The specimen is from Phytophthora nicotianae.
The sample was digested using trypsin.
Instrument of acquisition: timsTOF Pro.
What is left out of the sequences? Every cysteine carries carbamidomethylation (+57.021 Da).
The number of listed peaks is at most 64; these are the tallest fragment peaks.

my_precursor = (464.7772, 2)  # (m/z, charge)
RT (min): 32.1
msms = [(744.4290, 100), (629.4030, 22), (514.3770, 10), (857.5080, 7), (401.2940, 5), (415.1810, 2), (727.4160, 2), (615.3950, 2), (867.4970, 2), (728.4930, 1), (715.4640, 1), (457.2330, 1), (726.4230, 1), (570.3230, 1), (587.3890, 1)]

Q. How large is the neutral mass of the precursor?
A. The neutral mass is 927.540 Da, from (m/z − 1.00728) × 2.

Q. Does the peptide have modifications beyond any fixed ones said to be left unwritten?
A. No.

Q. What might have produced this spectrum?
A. ALDDLLLR
Conf.: 99%
Other candidates: none close

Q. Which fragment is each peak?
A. y3 at 401.2940 | y4 at 514.3770 | y5 at 629.4030 | y6 at 744.4290 | y7 at 857.5080 | b4 at 415.1810 | y6-H2O at 726.4230 | y6-NH3 at 727.4160 | internal LDDL at 457.2330